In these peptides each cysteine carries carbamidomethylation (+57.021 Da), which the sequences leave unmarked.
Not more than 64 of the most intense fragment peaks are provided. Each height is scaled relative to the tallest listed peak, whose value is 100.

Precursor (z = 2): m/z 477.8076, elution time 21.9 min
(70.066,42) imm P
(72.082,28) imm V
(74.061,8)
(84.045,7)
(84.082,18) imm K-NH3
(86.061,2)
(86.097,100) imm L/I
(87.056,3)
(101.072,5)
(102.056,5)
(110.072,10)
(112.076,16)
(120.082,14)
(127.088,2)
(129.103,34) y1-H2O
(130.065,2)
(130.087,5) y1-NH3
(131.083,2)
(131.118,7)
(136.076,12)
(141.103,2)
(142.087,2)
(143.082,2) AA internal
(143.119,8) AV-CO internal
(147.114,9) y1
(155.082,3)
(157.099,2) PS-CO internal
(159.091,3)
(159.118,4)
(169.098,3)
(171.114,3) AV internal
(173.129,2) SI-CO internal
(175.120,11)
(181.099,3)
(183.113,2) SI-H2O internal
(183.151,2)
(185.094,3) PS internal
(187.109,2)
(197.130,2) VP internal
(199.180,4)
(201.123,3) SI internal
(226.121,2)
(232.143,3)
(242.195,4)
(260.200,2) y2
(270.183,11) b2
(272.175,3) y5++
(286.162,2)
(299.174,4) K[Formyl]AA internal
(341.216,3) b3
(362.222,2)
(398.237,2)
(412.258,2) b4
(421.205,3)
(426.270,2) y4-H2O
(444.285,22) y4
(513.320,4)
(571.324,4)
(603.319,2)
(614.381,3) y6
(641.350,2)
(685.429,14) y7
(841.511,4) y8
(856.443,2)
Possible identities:
* IK[Formyl]AAVPSIK	low
* [Formyl]-IKAAVPSIK	very low

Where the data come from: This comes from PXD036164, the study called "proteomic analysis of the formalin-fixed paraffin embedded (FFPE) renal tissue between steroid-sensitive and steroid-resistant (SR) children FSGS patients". Sample origin: Homo sapiens. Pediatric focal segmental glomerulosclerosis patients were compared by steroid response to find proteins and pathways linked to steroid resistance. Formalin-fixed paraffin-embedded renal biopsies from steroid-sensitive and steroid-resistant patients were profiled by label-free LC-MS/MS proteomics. The proteins were cleaved with trypsin. The mass spectrometer used was Q Exactive HF, with HCD as the fragmentation method.